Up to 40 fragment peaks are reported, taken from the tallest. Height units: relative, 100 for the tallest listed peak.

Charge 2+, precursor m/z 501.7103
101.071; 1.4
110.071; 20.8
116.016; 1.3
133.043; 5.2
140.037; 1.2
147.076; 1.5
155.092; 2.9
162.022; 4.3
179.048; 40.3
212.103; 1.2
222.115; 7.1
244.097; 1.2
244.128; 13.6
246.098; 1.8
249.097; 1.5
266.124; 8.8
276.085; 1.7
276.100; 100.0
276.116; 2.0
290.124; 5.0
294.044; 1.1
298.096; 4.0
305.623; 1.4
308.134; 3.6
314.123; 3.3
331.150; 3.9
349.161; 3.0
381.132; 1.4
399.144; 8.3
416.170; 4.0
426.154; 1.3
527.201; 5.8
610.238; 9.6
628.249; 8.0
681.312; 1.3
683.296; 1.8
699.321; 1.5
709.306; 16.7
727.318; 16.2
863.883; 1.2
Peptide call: M(+15.99)GAEC(+57.02)GPHK - very low
Precursor neutral mass: 1001.406 Da
Fragment ions:
- Imm-H, 110.071
- Imm-C(cam), 133.043
- b3-CH4SO, 212.103
- b3, 276.100
- y6-H2O, 709.306
- y6, 727.318

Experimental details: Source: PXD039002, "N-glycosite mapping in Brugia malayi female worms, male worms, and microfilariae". Sample organism: Brugia malayi. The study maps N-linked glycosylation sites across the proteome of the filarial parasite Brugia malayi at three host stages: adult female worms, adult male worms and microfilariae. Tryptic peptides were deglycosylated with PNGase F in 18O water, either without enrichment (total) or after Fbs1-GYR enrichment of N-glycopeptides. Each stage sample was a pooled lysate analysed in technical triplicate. Experimental condition: material: whole worms; time: adult female; treatment: PNGase F deglycosylation in 18O water; extract: total tryptic peptides (no enrichment). The sample was digested using trypsin. Instrument = Q Exactive; fragmentation = HCD.